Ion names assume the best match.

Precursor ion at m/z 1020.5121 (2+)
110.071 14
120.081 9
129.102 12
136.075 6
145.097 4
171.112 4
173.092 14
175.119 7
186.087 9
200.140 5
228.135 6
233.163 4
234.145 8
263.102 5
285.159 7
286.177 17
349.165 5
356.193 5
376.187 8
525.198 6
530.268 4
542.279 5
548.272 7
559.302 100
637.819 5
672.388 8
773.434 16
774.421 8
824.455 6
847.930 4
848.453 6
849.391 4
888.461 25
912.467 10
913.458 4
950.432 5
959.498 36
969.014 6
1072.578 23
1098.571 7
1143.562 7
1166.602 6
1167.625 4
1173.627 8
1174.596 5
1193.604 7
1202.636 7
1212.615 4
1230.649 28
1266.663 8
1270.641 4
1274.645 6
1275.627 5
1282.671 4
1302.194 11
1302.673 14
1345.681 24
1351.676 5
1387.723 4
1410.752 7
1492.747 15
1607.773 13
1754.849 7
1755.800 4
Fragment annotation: {"175.119": "y1+", "349.165": "y2+", "559.302": "y4+", "672.388": "y5+", "773.434": "y6+", "888.461": "y7+", "959.498": "y8+", "1072.578": "y9+", "1173.627": "y10+", "1230.649": "y11+", "1345.681": "y12+", "1492.747": "y13+", "1607.773": "y14+", "1754.849": "y15+", "173.092": "b2+", "286.177": "b3+", "548.272": "b5+", "542.279": "y4-NH3+", "950.432": "b9-H2O+", "145.097": "a2+", "263.102": "internal FD", "376.187": "internal IFD", "525.198": "internal FDFD", "120.081": "imm(F)"}
Interpretation: TAIFDFDGTLADTIPLC[Propionamide]R
Conf.: toss-up, 45%
Could also be: TAIFDFDGTLADTLPLC[Propionamide]R, toss-up, 45%
Measured neutral mass: 2039.010 Da

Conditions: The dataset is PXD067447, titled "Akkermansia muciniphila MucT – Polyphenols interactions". The sample material stems from Akkermansia muciniphila ATCC BAA-835. Conditions of this sample: strain: MucT (ATCC BAA-835); material: cells; medium: basal medium; treatment: vehicle control; time: 12 h. Enzymatic digestion was performed using trypsin. The peptide ions were fragmented by HCD; the mass spectrometer was Orbitrap Exploris 480.